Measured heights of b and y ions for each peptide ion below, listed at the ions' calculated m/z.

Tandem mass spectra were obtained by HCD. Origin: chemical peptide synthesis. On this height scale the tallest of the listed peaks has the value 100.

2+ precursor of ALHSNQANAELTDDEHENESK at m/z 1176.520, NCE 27
322.187: 55.3 b3
409.219: 20.1 b4
477.230: 22.1 y4
523.262: 10.3 b5
606.273: 19.5 y5
651.321: 42.1 b6
722.358: 36.0 b7
743.332: 27.7 y6
836.401: 22.5 b8
872.374: 37.8 y7
907.438: 29.2 b9
987.401: 35.7 y8
995.430: 15.3 b18 2+
1015.930: 26.8 y18 2+
1036.481: 31.4 b10
1059.952: 40.1 b19 2+
1084.460: 100.0 y19 2+
1102.428: 18.8 y9
1103.468: 20.8 b20 2+
1149.565: 26.4 b11
1203.476: 34.0 y10
1250.612: 9.6 b12
1316.560: 37.4 y11
1365.639: 22.9 b13
1445.603: 17.2 y12
1480.666: 21.9 b14
1516.640: 16.2 y13
1609.709: 11.0 b15
1630.683: 19.9 y14
1701.720: 7.7 y15
1875.810: 7.7 b17
1943.821: 12.2 y17

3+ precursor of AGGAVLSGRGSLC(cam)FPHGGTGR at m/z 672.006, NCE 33
129.066: 14.4 b2
175.119: 47.2 y1
186.087: 28.2 b3
257.124: 49.6 b4
292.649: 11.8 y6 2+
341.175: 26.0 y7 2+
356.193: 14.9 b5
447.231: 32.2 y5
584.290: 25.6 y6
681.343: 48.6 y7
701.344: 10.1 y13 2+
773.371: 47.3 y15 2+
828.411: 13.4 y8
829.913: 100.0 y16 2+
879.447: 64.9 y17 2+
943.476: 19.7 y19 2+
971.987: 18.3 y20 2+
1333.668: 13.1 b14

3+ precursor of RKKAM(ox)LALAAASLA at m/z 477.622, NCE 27
203.139: 17.8 y2
290.171: 2.0 y3
408.250: 2.1 b7 2+
464.792: 7.7 b8 2+
500.310: 38.7 b9 2+
535.829: 59.5 b10 2+
571.347: 64.6 b11 2+
614.863: 100.0 b12 2+
671.405: 4.0 b13 2+
744.455: 0.5 b6
815.492: 1.4 b7
928.576: 1.4 b8
999.613: 0.7 b9